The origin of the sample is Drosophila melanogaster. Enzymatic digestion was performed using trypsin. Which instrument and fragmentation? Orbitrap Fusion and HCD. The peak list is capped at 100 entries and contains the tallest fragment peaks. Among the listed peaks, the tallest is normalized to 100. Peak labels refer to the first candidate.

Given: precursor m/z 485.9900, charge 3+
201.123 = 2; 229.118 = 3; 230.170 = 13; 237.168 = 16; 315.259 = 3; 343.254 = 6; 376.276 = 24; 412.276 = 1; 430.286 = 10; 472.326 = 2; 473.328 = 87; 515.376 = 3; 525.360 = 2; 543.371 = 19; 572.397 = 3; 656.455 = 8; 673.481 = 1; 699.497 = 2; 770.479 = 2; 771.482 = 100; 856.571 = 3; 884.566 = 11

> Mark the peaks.
y1 376.276 | y2 473.328 | y2^2 237.168 | y3 572.397 | b1 343.254 | b2 430.286 | b3 543.371 | b4 656.455 | b5 771.482 | b6 884.566 | b2-18 412.276 | b3-18 525.360 | a1 315.259 | a3 515.376 | a6 856.571 | internal-SI 201.123 | internal-LD 229.118 | intact tag 230.170

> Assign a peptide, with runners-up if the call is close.
(tmt)-ISILDIVPK(tmt)
Conf.: near certain

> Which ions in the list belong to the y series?
y1, y2 and y3.

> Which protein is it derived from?
Fructose-1,6-bisphosphatase isozyme 2 (Fbp, A0A0U1RVK6), residues 311 to 319.